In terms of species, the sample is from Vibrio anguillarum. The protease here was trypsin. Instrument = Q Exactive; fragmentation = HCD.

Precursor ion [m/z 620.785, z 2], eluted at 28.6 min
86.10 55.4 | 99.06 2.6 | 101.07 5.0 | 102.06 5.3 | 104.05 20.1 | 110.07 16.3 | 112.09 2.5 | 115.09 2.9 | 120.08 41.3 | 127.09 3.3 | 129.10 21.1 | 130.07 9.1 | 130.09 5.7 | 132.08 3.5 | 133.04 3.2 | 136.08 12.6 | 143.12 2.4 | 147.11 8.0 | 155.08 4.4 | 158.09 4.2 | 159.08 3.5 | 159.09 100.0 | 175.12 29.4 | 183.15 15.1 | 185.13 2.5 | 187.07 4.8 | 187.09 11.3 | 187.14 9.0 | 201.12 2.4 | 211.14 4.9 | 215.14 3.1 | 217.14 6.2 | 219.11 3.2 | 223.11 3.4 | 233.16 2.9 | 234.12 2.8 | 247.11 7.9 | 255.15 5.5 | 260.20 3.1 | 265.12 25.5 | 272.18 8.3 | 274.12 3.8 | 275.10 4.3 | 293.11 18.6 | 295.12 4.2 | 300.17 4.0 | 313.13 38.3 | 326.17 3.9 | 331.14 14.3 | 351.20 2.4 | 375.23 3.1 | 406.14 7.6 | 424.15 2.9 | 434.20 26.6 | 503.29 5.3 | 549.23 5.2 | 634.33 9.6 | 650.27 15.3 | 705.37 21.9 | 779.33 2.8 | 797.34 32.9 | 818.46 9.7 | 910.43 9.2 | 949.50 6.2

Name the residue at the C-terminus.
R, that is, arginine.

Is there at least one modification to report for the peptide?
Nope.

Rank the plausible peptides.
GSWLFTDSGDR
Match confidence: 99%

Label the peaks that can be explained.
{"immonium L/I": 86.10, "immonium R-NH3": 112.09, "immonium F": 120.08, "y1-NH3+": 158.09, "immonium W": 159.09, "y1+": 175.12, "internal WL-CO": 272.18, "internal SW": 274.12, "internal WL": 300.17, "b3-H2O+": 313.13, "b3+": 331.14, "y4+": 434.20, "y5+": 549.23, "y6+": 650.27, "y7-H2O+": 779.33, "y7+": 797.34, "y8+": 910.43}
Likely interfering peptide: EYMIAMQSLR/2 at m/z 621.31, with b2+ 293.11, y3+ 375.23, b3+ 424.15, y4+ 503.29, y5+ 634.33, y6+ 705.37, y7+ 818.46, y8+ 949.50